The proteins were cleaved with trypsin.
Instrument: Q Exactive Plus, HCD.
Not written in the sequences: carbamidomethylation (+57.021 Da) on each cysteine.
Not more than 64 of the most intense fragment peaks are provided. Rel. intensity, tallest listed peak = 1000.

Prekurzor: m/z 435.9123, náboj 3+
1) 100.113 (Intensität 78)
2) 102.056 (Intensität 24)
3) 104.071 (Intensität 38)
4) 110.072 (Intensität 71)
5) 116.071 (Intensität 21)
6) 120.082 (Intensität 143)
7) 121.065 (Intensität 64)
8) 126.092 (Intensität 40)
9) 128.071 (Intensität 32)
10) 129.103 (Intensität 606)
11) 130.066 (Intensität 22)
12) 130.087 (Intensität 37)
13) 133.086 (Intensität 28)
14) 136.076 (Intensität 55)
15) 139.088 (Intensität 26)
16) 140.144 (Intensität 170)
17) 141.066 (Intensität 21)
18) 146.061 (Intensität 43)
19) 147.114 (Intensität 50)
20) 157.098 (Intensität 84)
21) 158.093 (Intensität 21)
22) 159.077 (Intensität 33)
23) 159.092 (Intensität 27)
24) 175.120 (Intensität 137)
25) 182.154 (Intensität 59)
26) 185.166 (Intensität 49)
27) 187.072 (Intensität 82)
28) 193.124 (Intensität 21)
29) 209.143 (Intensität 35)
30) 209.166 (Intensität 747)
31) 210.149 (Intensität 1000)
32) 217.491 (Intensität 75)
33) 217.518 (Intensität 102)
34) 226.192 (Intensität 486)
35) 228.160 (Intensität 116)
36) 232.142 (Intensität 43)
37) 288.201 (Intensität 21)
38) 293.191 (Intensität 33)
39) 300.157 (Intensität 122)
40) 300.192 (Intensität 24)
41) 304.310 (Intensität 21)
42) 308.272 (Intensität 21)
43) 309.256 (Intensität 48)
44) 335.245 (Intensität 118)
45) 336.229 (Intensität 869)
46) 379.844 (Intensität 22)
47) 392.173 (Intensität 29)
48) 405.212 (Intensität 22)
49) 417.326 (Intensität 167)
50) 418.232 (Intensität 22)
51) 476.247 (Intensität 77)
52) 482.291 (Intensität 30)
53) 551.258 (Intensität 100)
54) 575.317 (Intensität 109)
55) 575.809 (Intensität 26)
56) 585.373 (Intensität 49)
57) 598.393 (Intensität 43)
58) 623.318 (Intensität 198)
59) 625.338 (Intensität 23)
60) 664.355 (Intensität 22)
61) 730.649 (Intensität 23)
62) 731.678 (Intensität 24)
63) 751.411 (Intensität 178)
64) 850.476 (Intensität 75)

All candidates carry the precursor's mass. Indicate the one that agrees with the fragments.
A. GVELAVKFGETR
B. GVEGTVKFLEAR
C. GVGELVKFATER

Option C. Matched b and y ions stand at 4 for A, 4 for B and 9 for C.

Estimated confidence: 99%
Peak annotations: 175.120 -> y1; 405.212 -> y3; 476.247 -> y4; 623.318 -> y5; 751.411 -> y6; 850.476 -> y7; 482.291 -> y8++; 575.317 -> y10++; 157.098 -> b2; 158.093 -> y1-NH3; 139.088 -> b2-H2O; 129.103 -> a2; 300.157 -> int. GEL; 102.056 -> imm(E); 120.082 -> imm(F)